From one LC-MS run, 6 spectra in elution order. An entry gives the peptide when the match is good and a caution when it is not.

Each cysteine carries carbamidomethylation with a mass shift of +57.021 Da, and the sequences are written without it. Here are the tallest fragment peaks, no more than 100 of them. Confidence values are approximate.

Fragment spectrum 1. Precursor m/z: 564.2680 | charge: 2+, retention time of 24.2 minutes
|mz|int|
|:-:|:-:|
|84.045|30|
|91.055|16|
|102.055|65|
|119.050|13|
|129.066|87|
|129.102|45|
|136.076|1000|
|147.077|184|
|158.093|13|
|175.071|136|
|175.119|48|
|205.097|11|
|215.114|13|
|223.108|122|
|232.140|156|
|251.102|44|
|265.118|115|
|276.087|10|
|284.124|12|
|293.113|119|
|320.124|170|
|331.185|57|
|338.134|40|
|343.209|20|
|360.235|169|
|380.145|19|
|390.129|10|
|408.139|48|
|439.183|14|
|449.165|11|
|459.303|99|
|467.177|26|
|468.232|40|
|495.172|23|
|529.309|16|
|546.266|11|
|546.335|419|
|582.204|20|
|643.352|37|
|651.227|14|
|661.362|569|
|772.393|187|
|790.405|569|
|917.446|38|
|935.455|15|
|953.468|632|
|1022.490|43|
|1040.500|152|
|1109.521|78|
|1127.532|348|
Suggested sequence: no confident match

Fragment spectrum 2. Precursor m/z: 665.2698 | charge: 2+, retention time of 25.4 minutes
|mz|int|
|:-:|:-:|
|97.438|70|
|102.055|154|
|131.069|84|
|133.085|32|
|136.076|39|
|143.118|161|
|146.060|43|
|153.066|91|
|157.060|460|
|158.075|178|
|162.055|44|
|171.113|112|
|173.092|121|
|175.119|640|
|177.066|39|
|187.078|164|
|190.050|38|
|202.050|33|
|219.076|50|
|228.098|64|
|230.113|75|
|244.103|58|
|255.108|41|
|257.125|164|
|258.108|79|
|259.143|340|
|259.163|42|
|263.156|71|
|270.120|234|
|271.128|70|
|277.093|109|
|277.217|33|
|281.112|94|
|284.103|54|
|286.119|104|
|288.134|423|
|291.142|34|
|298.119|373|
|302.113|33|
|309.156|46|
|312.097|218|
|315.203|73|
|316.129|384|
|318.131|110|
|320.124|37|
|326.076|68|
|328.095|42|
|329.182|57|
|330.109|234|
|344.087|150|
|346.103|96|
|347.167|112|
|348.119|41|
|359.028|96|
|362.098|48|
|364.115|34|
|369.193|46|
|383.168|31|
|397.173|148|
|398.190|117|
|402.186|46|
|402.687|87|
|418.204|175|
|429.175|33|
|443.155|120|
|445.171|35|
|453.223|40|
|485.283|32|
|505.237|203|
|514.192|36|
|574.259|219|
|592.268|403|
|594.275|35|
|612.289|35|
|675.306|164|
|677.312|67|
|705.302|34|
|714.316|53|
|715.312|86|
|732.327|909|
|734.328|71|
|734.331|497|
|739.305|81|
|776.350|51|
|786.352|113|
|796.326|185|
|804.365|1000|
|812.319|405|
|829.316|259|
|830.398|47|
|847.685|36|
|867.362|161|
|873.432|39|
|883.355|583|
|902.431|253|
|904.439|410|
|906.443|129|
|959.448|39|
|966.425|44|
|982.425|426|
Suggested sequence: none found

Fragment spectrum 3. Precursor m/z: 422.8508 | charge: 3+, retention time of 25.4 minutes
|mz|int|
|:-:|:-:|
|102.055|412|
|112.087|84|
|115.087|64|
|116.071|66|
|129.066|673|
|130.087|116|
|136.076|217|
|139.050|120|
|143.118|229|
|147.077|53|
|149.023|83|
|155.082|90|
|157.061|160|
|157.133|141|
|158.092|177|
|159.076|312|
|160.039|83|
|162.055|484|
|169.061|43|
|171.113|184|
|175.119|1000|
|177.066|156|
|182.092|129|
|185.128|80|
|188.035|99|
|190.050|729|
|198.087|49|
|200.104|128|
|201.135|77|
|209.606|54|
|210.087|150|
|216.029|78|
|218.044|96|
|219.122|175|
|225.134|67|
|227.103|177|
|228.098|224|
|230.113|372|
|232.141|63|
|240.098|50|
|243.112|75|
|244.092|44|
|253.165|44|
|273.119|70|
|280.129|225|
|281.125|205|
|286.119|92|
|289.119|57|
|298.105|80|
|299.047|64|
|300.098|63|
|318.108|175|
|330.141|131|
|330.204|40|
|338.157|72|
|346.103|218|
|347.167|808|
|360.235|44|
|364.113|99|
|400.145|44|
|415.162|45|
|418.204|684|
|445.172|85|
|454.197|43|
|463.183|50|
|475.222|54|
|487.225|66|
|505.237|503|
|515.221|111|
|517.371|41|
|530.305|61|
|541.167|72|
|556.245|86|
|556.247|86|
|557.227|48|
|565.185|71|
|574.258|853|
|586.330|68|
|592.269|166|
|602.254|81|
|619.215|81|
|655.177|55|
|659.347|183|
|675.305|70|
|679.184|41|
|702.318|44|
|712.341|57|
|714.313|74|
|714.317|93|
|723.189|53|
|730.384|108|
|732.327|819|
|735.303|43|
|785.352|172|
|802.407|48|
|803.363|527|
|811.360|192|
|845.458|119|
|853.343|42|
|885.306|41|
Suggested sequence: no peptide assigned

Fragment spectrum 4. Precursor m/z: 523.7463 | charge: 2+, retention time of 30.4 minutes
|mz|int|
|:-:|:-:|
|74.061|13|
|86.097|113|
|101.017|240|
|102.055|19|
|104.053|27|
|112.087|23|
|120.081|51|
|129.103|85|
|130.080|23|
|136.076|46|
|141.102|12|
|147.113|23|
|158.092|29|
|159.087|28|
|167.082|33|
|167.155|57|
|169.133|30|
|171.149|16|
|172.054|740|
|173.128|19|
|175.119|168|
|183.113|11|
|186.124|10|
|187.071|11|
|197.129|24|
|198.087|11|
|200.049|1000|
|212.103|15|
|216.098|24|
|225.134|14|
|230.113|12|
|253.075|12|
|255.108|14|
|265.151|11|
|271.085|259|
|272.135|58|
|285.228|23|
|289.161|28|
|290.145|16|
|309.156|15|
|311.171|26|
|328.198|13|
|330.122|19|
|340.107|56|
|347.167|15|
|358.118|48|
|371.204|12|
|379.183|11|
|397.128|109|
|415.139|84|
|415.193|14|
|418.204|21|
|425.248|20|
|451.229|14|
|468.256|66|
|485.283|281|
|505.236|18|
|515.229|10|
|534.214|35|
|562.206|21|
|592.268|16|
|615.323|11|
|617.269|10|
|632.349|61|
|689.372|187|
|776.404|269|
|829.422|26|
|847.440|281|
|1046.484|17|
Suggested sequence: unknown

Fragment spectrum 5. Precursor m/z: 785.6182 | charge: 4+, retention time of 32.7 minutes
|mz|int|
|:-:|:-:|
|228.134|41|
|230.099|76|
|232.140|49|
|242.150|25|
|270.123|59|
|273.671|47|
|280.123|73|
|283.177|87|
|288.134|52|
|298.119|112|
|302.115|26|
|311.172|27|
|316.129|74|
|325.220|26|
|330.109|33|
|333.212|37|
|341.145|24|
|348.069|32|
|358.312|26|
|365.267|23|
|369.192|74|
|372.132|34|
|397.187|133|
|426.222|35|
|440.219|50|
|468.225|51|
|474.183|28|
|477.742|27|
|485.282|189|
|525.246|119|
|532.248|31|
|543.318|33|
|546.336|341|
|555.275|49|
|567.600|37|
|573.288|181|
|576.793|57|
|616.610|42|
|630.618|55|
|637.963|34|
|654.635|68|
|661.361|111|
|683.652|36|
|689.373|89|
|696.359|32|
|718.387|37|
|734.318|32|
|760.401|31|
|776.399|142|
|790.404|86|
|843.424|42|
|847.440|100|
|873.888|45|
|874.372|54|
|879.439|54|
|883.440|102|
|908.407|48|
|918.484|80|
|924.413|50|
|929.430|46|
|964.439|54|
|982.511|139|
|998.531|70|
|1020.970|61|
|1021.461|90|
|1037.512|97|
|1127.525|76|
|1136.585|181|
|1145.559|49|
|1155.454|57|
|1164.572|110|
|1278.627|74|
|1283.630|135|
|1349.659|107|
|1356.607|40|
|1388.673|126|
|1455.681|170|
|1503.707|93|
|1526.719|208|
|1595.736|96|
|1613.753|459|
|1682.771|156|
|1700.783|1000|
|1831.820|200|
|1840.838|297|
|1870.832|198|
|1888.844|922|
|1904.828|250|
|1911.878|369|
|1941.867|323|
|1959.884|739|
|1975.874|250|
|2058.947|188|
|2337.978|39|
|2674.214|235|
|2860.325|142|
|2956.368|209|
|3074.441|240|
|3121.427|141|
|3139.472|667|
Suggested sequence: unknown

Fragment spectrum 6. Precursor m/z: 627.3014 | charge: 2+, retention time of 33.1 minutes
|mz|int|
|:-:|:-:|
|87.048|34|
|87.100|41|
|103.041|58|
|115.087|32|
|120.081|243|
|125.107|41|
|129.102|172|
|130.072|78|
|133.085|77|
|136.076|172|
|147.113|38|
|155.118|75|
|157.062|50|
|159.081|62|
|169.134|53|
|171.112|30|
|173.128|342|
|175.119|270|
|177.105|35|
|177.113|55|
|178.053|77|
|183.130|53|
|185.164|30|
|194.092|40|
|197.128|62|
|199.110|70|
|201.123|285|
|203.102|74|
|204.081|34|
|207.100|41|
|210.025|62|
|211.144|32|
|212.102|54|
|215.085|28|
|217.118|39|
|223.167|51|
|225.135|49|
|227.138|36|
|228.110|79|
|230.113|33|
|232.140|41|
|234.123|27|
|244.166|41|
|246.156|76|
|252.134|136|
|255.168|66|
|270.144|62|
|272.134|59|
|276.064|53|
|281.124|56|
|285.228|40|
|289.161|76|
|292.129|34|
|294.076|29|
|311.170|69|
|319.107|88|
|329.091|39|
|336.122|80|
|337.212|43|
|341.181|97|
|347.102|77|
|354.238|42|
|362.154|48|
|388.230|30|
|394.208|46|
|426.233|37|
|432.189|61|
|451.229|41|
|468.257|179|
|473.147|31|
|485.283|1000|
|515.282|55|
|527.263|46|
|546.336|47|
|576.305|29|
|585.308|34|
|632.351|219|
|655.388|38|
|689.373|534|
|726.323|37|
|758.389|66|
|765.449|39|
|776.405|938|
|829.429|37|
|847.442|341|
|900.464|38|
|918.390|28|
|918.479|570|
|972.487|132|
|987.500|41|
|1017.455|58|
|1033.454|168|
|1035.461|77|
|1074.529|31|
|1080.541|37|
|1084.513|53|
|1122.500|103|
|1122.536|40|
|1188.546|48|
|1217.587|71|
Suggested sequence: no confident match

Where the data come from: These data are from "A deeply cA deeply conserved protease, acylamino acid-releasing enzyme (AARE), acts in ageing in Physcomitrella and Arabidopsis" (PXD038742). The study examines the role of acylamino acid-releasing enzymes (AARE), proteases acting on oxidized proteins, in plant ageing in the moss Physcomitrella and in Arabidopsis. Proteomics here covers immunoprecipitations of Citrine-tagged PpAARE isoforms from Physcomitrella protonema to identify the tagged protein and its interaction partners, including other AARE isoforms. Sample conditions: organism: Physcomitrella patens. The proteins had been digested by trypsin. Measured on Q Exactive.